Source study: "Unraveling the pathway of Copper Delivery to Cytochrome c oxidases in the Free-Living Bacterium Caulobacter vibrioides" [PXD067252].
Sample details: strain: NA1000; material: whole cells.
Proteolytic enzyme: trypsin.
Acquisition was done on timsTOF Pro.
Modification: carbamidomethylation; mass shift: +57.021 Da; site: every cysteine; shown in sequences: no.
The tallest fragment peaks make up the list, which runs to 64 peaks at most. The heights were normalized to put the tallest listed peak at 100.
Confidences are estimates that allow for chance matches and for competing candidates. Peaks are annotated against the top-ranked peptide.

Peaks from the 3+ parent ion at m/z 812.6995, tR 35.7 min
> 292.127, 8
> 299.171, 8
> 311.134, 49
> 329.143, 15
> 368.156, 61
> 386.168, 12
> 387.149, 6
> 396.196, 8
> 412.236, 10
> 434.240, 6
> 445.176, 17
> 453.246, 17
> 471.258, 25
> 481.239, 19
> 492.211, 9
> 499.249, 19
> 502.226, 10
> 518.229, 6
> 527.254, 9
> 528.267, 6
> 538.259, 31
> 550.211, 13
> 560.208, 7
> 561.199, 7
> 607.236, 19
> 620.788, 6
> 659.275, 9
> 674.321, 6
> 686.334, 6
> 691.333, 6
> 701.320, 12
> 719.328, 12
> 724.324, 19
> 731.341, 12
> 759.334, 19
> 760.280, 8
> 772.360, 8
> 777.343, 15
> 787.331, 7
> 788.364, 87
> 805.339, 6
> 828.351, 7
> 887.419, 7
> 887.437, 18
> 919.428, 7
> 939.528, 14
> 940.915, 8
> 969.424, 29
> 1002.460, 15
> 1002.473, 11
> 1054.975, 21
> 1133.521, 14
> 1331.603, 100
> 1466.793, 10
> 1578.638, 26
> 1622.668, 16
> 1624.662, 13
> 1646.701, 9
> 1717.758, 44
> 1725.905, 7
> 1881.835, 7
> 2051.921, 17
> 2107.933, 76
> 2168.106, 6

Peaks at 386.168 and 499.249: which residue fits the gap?
The gap comes to 113.081. The residue that fits is leucine or isoleucine (L/I), residue mass 113.084.

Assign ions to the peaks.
{"412.24": "y4", "527.25": "y5 +D", "674.32": "y6 +F", "731.34": "y7 +G", "788.36": "y8 +G", "887.44": "y9 +V", "1002.46": "y10 +D", "1133.52": "y11 +M", "1331.60": "y13 +PT", "759.33": "y15^2 +AD", "1646.70": "y16 +E", "1717.76": "y17 +A", "940.92": "y18^2 +Y", "969.42": "y19^2 +G", "2107.93": "y21 +GL", "329.14": "b3 +EAQ", "386.17": "b4 +G", "499.25": "b5 +L", "719.33": "b7 +GY", "919.43": "b9 +AE", "311.13": "b3-H2O", "368.16": "b4-H2O", "481.24": "b5-H2O", "538.26": "b6-H2O", "701.32": "b7-H2O", "772.36": "b8-H2O", "471.26": "a5", "292.13": "internal GYA", "299.17": "internal QGL", "387.15": "internal AEAD", "445.18": "internal DPTM"}

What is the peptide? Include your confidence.
EAQGLGYAEADPTMDVGGFDAGHK, very high, 99%

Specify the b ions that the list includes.
b3, b4, b5, b7 and b9.